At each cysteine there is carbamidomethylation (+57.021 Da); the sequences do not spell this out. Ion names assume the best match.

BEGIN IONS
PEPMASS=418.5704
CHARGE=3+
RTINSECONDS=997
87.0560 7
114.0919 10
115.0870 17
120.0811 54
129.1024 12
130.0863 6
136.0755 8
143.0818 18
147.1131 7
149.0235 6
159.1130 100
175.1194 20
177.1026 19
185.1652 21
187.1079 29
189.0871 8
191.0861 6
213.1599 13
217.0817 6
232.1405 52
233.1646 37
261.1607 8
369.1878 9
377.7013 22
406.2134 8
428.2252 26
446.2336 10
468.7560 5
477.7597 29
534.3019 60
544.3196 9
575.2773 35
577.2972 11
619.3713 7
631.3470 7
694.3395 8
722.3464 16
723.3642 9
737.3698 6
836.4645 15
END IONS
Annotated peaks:
  175.1194 y1 +R
  232.1405 y2 +G
  377.7013 y7(2+)
  428.2252 y8(2+) +T
  477.7597 y9(2+) +V
  534.3019 y10(2+) +L
  187.1079 b2 +SV
  737.3698 y7-17
  369.1878 y7-17(2+)
  468.7560 y9-18(2+)
  159.1130 a2
  185.1652 internal VL-28
  213.1599 internal VL
ID: SVLVTPGRPDGR 99%
Mods: none
Monoisotopic mass: 1252.6888 Da
Error: +0.5 ppm
Intensity explained: 52%
Backbone bonds with an ion: 6 of 11
Source protein: TPR domain protein (MXAN_6052, Q1CZI6)
Order not fixed by the main ion series: S1-V2, P6-D10

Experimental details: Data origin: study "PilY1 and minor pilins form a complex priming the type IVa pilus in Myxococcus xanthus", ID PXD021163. Organism(s): Myxococcus xanthus DK 1622. Sample details: strain: DK1622 derivative. The peptides result from digestion with trypsin. The instrument was Q Exactive.